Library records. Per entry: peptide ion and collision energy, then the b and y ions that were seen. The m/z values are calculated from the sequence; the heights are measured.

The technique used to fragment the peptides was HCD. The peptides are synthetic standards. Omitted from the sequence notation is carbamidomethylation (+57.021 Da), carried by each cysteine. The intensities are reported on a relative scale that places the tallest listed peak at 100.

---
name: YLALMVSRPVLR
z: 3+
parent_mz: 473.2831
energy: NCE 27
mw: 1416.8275
moz: [175.119, 277.155, 320.716, 348.192, 364.232, 413.767, 461.276, 479.287, 484.324, 535.829, 571.347, 627.889, 727.457, 826.526]
height: [2, 7, 1, 2, 1, 2, 1, 7, 1, 13, 100, 19, 1, 1]
ion: ["y1", "b2", "y5++", "b3", "y6++", "y7++", "b4", "y8++", "y4", "y9++", "y10++", "y11++", "y6", "y7"]

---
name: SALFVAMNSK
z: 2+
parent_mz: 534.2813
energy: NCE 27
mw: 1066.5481
moz: [147.113, 159.076, 272.160, 348.188, 419.229, 455.247, 479.228, 550.265, 649.334, 796.402, 909.486]
height: [15, 23, 51, 5, 20, 12, 15, 68, 91, 100, 29]
ion: ["y1", "b2", "b3", "y3", "b4", "y8++", "y4", "y5", "y6", "y7", "y8"]

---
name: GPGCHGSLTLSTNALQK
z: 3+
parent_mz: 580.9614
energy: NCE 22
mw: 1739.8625
moz: [147.113, 155.081, 275.171, 337.695, 381.211, 383.669, 388.255, 434.193, 437.753, 459.293, 488.277, 490.735, 534.251, 573.336, 584.774, 641.796, 653.246, 674.383, 677.314, 733.856, 761.415, 766.330, 793.901, 797.886, 867.378, 874.499, 975.547, 980.462, 1067.494]
height: [8, 1, 5, 5, 16, 9, 5, 33, 17, 8, 7, 49, 19, 21, 4, 3, 3, 40, 8, 5, 100, 18, 5, 8, 29, 30, 7, 12, 3]
ion: ["y1", "b2", "y2", "y6++", "y7++", "b8++", "y3", "b9++", "y8++", "y4", "y9++", "b10++", "b11++", "y5", "b12++", "b13++", "b7", "y6", "b14++", "b15++", "y7", "b8", "y15++", "b16++", "b9", "y8", "y9", "b10", "b11"]

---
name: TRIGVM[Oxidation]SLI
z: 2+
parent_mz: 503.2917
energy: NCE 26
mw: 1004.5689
moz: [132.102, 245.186, 258.156, 332.218, 337.686, 371.240, 381.202, 428.262, 437.744, 479.253, 527.330, 674.365, 748.427, 761.397, 874.482]
height: [25, 10, 8, 3, 22, 3, 54, 1, 17, 3, 16, 29, 4, 100, 58]
ion: ["y1", "y2", "b2", "y3", "b6++", "b3", "b7++", "b4", "b8++", "y4", "b5", "b6", "y7", "b7", "b8"]

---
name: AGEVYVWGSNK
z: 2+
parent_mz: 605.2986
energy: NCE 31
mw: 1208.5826
moz: [129.066, 147.113, 258.108, 261.156, 348.188, 357.177, 405.209, 427.214, 520.240, 591.289, 619.309, 690.357, 853.420, 952.489, 1081.531, 1138.553]
height: [32, 14, 98, 11, 12, 22, 38, 2, 13, 76, 7, 53, 100, 25, 4, 4]
ion: ["b2", "y1", "b3", "y2", "y3", "b4", "y4", "y7++", "b5", "y5", "b6", "y6", "y7", "y8", "y9", "y10"]

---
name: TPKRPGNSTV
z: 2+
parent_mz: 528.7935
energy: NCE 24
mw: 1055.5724
moz: [199.108, 219.134, 327.203, 419.730, 429.743, 470.254, 478.270, 483.304, 574.283, 730.384, 858.479]
height: [15, 11, 14, 18, 100, 89, 62, 29, 41, 23, 21]
ion: ["b2", "y2", "b3", "b8++", "y8++", "b9++", "y9++", "b4", "y6", "y7", "y8"]

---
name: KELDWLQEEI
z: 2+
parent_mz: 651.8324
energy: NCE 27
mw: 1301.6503
moz: [132.102, 258.145, 261.145, 371.229, 390.187, 393.213, 457.243, 486.256, 518.246, 521.764, 586.285, 631.330, 672.335, 785.419, 817.409, 913.478, 1042.520, 1171.563]
height: [64, 4, 15, 19, 15, 11, 14, 32, 20, 23, 11, 8, 63, 100, 3, 86, 90, 75]
ion: ["y1", "b2", "y2", "b3", "y3", "b6++", "b7++", "b4", "y4", "b8++", "b9++", "y5", "b5", "b6", "y6", "b7", "b8", "b9"]

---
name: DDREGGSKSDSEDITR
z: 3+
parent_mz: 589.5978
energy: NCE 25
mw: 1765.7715
moz: [175.119, 389.251, 423.191, 461.709, 466.707, 504.278, 524.221, 569.273, 632.258, 633.320, 689.771, 717.280, 720.352, 835.379, 845.375, 922.411]
height: [30, 44, 34, 14, 81, 39, 100, 22, 21, 39, 65, 70, 77, 44, 36, 85]
ion: ["y1", "y3", "b8++", "y8++", "b9++", "y4", "b10++", "y10++", "b12++", "y5", "b13++", "b7", "y6", "y7", "b8", "y8"]

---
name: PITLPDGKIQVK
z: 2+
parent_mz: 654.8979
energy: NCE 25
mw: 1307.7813
moz: [147.113, 211.144, 312.192, 425.276, 442.764, 499.306, 549.830, 581.845, 606.372, 637.356, 672.440, 884.520, 997.604, 1098.652, 1211.736]
height: [29, 24, 34, 25, 8, 4, 19, 13, 7, 5, 9, 100, 10, 37, 4]
ion: ["y1", "b2", "b3", "b4", "y8++", "y9++", "y10++", "b11++", "y11++", "b6", "y6", "y8", "y9", "y10", "y11"]

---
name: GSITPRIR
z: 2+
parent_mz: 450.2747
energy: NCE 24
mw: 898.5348
moz: [145.061, 175.119, 258.145, 271.182, 288.203, 321.706, 359.193, 378.248, 421.764, 444.304, 541.357, 612.346, 642.405, 725.430, 755.489]
height: [11, 100, 25, 34, 11, 35, 55, 40, 15, 3, 74, 22, 35, 47, 4]
ion: ["b2", "y1", "b3", "y4++", "y2", "y5++", "b4", "y6++", "y7++", "y3", "y4", "b6", "y5", "b7", "y6"]

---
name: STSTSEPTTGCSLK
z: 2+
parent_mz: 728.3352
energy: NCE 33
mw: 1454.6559
moz: [147.113, 189.087, 260.197, 276.119, 347.229, 377.167, 432.218, 464.199, 496.740, 507.260, 564.281, 593.241, 665.329, 766.376, 863.429, 992.472, 1079.504, 1180.551, 1267.583]
height: [3, 19, 1, 2, 4, 2, 9, 1, 1, 4, 10, 1, 10, 6, 100, 12, 20, 7, 7]
ion: ["y1", "b2", "y2", "b3", "y3", "b4", "y8++", "b5", "y9++", "y4", "y5", "b6", "y6", "y7", "y8", "y9", "y10", "y11", "y12"]

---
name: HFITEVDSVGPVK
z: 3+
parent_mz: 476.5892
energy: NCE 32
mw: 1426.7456
moz: [147.113, 285.135, 343.234, 398.219, 400.255, 499.324, 586.356, 628.309, 701.383, 800.451, 842.404]
height: [89, 61, 20, 27, 100, 30, 58, 94, 91, 17, 15]
ion: ["y1", "b2", "y3", "b3", "y4", "y5", "y6", "b5", "y7", "y8", "b7"]